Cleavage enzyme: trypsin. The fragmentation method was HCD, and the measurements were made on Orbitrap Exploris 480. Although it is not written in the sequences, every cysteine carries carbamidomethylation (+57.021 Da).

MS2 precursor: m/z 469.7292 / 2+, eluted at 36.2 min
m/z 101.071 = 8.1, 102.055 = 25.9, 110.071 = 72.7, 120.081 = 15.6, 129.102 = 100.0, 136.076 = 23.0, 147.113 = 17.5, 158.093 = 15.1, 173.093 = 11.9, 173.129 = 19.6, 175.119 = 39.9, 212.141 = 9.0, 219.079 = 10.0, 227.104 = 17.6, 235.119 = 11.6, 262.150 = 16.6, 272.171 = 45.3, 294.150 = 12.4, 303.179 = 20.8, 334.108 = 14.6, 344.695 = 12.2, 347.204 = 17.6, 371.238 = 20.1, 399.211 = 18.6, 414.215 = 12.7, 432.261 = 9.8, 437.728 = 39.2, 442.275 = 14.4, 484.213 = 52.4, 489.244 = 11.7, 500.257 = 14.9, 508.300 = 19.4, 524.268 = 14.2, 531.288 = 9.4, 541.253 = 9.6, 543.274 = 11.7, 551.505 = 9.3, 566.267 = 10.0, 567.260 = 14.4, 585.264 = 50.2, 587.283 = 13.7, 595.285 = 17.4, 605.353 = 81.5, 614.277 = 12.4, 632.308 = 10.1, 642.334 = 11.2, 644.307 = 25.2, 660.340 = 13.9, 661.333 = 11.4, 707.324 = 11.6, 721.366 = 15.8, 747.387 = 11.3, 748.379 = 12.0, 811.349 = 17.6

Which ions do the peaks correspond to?
110.071 = imm H, 158.093 = y(1)-NH3, 175.119 = y(1), 272.171 = y(2), 303.179 = y(5)²⁺, 334.108 = b(3), 371.238 = y(3), 437.728 = p-CH4SO²⁺, 508.300 = y(4), 605.353 = y(5)

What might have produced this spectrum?
ADM[Oxidation]PHVPR (near certain)

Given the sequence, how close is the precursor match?
Referenced to the computed m/z of 469.7293, the error is -0.1 ppm.

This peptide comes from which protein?
Ribonuclease D (rnd, Q1MIW2, Rhizobium johnstonii), residues 286 to 293; number of other genes with the same peptide: 1.

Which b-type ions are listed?
b3.